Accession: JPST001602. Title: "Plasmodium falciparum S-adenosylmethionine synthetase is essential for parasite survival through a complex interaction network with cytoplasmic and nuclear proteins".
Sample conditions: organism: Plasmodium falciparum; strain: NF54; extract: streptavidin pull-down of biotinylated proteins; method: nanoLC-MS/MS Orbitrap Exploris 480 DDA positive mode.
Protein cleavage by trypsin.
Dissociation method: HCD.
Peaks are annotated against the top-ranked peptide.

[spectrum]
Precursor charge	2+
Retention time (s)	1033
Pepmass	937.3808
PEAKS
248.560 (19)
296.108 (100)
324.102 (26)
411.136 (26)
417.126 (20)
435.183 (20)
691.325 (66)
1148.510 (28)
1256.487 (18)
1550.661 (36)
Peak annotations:
- y6+, 691.325
- y10+, 1148.510
- y14+, 1550.661
- b2+ +C(cam)Y, 324.102
- b3+ +S, 411.136
- a2+, 296.108
Peptide call: C(cam)YSSNNDDNISDENVK
ID confidence: 90%
Chemical formula: C73H112N22O34S; Calculated mass: 1872.7432 Da; Precursor error: +2.1 ppm; Share of listed intensity explained: 79%; Cleavages seen: 4 of 15; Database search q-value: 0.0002; Precursor neutral mass: 1872.747 Da